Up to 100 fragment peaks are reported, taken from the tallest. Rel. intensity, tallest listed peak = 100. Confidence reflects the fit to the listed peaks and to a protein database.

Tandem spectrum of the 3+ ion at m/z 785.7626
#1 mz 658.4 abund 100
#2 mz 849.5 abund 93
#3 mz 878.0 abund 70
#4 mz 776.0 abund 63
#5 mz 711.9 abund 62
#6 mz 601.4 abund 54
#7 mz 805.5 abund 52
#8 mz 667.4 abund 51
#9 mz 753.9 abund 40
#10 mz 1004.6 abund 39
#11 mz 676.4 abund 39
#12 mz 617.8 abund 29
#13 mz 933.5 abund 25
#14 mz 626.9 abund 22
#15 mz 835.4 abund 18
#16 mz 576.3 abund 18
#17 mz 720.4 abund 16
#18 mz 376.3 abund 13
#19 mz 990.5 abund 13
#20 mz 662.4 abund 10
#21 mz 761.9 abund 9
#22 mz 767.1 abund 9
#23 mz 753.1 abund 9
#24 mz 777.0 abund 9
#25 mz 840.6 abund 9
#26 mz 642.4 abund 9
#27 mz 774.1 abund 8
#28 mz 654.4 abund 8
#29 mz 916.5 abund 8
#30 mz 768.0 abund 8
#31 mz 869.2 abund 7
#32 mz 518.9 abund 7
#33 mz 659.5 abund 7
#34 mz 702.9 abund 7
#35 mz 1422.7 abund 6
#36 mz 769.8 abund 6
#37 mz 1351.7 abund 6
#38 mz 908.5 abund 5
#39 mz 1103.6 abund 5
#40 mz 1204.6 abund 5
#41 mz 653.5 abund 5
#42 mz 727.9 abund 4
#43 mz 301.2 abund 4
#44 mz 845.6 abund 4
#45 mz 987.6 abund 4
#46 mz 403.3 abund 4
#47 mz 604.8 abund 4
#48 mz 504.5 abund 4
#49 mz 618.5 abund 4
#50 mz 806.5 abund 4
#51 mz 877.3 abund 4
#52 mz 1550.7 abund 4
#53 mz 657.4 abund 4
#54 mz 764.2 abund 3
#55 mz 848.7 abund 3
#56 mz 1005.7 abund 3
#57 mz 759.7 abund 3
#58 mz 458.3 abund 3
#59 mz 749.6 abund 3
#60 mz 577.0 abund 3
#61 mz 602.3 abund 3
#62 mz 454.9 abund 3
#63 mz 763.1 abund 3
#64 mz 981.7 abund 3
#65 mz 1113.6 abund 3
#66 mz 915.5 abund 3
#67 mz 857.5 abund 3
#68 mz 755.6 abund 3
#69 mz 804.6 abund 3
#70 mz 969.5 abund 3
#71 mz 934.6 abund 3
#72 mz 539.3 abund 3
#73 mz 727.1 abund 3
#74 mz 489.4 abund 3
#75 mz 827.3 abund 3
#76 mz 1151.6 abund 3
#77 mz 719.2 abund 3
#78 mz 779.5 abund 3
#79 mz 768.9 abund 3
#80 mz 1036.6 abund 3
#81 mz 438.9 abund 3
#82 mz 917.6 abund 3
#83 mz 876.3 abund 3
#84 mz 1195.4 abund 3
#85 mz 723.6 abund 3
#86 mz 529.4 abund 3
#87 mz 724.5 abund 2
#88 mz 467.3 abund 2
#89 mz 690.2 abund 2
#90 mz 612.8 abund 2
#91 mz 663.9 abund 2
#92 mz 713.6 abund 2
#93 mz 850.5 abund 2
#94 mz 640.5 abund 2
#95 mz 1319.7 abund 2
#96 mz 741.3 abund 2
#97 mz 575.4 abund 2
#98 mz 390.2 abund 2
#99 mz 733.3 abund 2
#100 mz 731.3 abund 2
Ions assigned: 376.3 [y1 +K(+229.16)], 601.4 [y3 +PQ], 658.4 [y4 +G], 805.5 [y5 +F], 933.5 [y6 +Q], 1004.6 [y7 +A], 1103.6 [y8 +V], 1204.6 [y9 +T], 1319.7 [y10 +D], 857.5 [y13(2+) +HEQ], 529.4 [b3 +(+229.16)-EGL], 642.4 [b4 +I], 779.5 [b5 +H], 908.5 [b6 +E], 1036.6 [b7 +Q], 1151.6 [b8 +D], 576.3 [b8(2+)], 626.9 [b9(2+) +T], 1351.7 [b10 +V], 676.4 [b10(2+)], 1422.7 [b11 +A], 711.9 [b11(2+)], 776.0 [b12(2+) +Q], 849.5 [b13(2+) +F], 878.0 [b14(2+) +G], 915.5 [y6-H2O], 916.5 [y6-NH3], 987.6 [y7-NH3], 617.8 [b9-H2O(2+)], 667.4 [b10-H2O(2+)], 767.1 [b12-H2O(2+)], 840.6 [b13-H2O(2+)], 602.3 [y3+i], 659.5 [y4+i], 806.5 [y5+i], 917.6 [y6-NH3+i], 934.6 [y6+i], 1005.7 [y7+i]
Rank 1: (+229.16)-EGLIHEQDTVAQFGPQK(+229.16)
Match confidence: 99%
Monoisotopic mass: 2354.2636 Da | Intensity explained: 72% | Bonds covered: 13 of 16 | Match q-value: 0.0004 | From protein: Gamma-tubulin complex component 5 (TUBGCP5, Q96RT8) | Residues the ladder does not order: E1-L3, P15-Q16

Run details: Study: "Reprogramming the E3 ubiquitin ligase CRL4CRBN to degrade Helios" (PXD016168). Source organism: Homo sapiens. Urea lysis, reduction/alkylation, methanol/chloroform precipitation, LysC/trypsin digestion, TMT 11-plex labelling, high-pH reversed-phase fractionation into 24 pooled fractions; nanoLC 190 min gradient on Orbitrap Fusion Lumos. Conditions of this sample: run type: fraction series; strain: Jurkat; material: cells; health: T-cell acute lymphoblastic leukemia cell line; time: 4 hours; tmt channels: vehicle (DMSO) x3, ALV1 1 µM, ALV2 1 µM; fraction: 2. Protease for the digest: trypsin. Mass spectrometer Orbitrap Fusion Lumos, fragmentation CID. Expect fragment mass errors of up to 0.5 m/z.